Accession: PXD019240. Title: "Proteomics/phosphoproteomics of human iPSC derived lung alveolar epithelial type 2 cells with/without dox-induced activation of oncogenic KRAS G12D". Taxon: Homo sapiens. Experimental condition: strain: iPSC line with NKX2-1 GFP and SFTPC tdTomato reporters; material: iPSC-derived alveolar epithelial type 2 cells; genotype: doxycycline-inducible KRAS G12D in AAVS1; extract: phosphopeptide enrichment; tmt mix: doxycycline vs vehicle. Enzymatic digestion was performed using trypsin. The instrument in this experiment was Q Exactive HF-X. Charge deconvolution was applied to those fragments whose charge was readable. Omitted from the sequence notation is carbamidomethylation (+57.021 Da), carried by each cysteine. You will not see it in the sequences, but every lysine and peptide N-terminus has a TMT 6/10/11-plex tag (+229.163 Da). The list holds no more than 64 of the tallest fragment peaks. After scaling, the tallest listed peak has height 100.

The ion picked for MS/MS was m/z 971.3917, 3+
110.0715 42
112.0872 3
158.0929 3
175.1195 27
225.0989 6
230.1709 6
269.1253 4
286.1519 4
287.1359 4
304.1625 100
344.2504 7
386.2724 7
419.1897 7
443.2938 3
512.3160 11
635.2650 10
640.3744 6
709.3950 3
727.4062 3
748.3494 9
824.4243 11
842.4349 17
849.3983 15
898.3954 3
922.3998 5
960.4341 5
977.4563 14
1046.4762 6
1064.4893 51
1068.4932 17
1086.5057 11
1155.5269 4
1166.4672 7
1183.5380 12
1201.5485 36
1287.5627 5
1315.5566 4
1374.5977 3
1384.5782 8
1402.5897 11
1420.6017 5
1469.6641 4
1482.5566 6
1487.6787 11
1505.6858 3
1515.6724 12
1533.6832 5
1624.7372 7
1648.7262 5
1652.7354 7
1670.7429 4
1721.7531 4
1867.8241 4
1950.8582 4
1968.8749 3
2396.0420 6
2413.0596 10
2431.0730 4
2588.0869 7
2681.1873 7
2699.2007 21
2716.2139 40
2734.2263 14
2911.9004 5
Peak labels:
175.12 → y1 +R
304.16 → y2 +E
419.19 → y3 +D
635.27 → y5 +SE
748.35 → y6 +L
849.40 → y7 +T
977.46 → y8 +Q
1064.49 → y9 +S
1201.55 → y10 +H
386.27 → b1 +R
443.29 → b2 +G
158.09 → y1-NH3
286.15 → y2-H2O
287.14 → y2-NH3
960.43 → y8-NH3
1046.48 → y9-H2O
1183.54 → y10-H2O
512.32 → b3-H3PO4
640.37 → b4-H3PO4
727.41 → b5-H3PO4
842.43 → b6-H3PO4
922.40 → b6-H2O
1086.51 → b8-H3PO4
1166.47 → b8-H2O
225.10 → internal-HS
110.07 → Imm-H
112.09 → Imm-R-NH3
230.17 → cleaved tag
Match: RGS(+79.97)QSDEDS(+79.97)CSLHSQTLSEDER (prob. 40%); RGS(+79.97)QSDEDSCSLHS(+79.97)QTLSEDER (prob. 35%); RGS(+79.97)QSDEDSCS(+79.97)LHSQTLSEDER (prob. 20%)
Same sequence; the site is what is uncertain.
From protein: BLOC-2 complex member HPS5 (HPS5, Q9UPZ3); Protein positions: 459-480